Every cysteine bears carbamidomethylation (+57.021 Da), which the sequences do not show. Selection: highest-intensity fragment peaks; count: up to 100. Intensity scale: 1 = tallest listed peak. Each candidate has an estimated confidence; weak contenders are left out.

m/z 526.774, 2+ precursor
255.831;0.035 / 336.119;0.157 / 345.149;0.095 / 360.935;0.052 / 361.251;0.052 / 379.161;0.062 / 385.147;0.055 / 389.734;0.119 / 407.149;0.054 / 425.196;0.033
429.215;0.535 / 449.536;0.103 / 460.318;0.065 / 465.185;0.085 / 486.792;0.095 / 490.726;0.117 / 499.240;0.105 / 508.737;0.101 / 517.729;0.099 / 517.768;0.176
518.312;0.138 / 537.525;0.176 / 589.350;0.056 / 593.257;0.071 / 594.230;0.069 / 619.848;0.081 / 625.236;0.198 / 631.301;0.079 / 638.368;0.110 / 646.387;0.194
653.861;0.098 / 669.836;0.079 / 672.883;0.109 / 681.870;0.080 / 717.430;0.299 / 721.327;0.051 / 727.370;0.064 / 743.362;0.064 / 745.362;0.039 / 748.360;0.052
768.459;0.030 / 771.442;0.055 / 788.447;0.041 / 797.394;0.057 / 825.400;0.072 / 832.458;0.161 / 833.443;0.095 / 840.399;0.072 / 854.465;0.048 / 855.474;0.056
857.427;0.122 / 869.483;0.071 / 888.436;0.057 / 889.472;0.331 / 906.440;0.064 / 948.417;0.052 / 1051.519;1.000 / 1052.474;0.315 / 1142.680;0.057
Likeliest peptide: YGDAWVK[+86.0368]K
Confidence in the match: high, 85%
Next best: YGDAWVKK[+86.0368] (very low, 5%)
Molecular formula: C50H73N11O14; Monoisotopic mass: 1051.5338 Da; Intensity explained: 24%; Protein: Acetyl-coenzyme A synthetase 2-like, mitochondrial (Acss1, Q99NB1); Position in protein: 390-397; Organism: Mus musculus; Order taken from the database: none
Ion assignments (first sequence): 889.472 y7, 717.430 y5, 646.387 y4, 517.768 parent-H2O++, 832.458 y6, 336.119 b3, 460.318 y3, 906.440 b7, 379.161 a4, 888.436 b7-H2O, 407.149 b4, 361.251 y2

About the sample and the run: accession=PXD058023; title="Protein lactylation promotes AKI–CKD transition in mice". Organism(s): Mus musculus. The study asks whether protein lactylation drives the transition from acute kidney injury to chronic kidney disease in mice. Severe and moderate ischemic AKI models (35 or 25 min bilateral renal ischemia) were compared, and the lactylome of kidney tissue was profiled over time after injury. Protein digestion was performed with trypsin. Measurements were performed with timsTOF Pro as the instrument. Fragment m/z values are singly charged equivalents where a charge could be assigned, and as recorded otherwise.